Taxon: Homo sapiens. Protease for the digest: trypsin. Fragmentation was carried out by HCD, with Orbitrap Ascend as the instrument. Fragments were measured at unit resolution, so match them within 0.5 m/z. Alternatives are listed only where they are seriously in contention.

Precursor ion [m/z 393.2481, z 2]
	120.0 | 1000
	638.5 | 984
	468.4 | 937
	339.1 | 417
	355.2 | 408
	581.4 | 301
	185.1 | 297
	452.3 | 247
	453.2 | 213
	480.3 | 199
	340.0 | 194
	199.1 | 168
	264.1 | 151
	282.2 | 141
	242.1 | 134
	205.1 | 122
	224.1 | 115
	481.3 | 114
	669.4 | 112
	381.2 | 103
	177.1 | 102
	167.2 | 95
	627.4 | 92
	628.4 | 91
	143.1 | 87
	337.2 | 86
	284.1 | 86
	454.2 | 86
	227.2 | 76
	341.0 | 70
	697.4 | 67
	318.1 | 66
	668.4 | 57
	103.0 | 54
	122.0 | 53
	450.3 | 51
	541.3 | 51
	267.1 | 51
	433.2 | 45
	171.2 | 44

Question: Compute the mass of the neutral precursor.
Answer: 784.482 Da, obtained as 2 × (m/z − 1.00728).

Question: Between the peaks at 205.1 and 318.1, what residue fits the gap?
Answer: That is a gap of 113.0, so it matches leucine or isoleucine (L/I) (residue mass 113.1).

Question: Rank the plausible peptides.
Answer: FGILIGR[Label:13C(6)15N(4)], 0.99

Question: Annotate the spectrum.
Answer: y(1)-H2O 167.2 | a(2) 177.1 | y(1) 185.1 | b(2) 205.1 | y(2)-H2O 224.1 | y(2) 242.1 | b(3) 318.1 | y(3)-H2O 337.2 | y(3) 355.2 | y(4)-H2O 450.3 | y(4) 468.4 | y(5) 581.4 | y(6) 638.5

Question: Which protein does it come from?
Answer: Proline-, glutamic acid- and leucine-rich protein 1 (PELP1, Q8IZL8), residues 394 to 400.

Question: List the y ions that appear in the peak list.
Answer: y1, y2, y3, y4, y5 and y6.